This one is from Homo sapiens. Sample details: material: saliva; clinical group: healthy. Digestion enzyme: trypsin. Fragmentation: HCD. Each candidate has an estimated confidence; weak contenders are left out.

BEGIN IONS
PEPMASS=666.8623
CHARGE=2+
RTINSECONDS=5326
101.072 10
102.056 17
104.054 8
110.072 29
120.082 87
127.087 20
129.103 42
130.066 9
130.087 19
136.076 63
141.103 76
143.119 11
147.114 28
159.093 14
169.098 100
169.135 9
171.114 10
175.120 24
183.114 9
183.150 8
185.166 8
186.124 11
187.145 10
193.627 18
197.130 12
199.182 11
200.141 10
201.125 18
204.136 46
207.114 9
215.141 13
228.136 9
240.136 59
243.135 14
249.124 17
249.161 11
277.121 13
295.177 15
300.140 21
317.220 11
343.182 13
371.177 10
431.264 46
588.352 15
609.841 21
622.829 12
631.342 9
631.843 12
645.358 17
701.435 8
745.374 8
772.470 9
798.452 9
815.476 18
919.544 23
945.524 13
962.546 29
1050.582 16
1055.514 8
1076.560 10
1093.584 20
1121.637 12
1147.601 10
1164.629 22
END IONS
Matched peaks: 147.114 = y1; 204.136 = y2; 317.220 = y3; 588.352 = y5; 701.435 = y6; 815.476 = y7; 962.546 = y8; 1093.584 = y9; 1164.629 = y10; 631.342 = y11^2; 169.098 = b2; 240.136 = b3; 371.177 = b4; 745.374 = b7; 129.103 = y1-18; 130.087 = y1-17; 186.124 = y2-18; 798.452 = y7-17; 945.524 = y8-17; 1076.560 = y9-17; 1147.601 = y10-17; 622.829 = y11-17^2; 141.103 = a2; 343.182 = a4; 143.119 = IG-28 internal; 171.114 = IG internal; 200.141 = NI-28 internal; 228.136 = NI internal; 300.140 = PAM internal; 104.054 = imm(M); 120.082 = imm(F); 631.843 = y11^2 iso1
Possible sequences:
- APAMFNIRN[+0.9840]IGK	0.90
- APAMFNIR[+0.9840]NIGK	0.05
Molecular formula: C59H97N17O16S | Share of listed intensity explained: 59% | Cleavages seen: 10 of 11 | Neutral mass: 1331.710 Da | Order taken from the database: R8-N9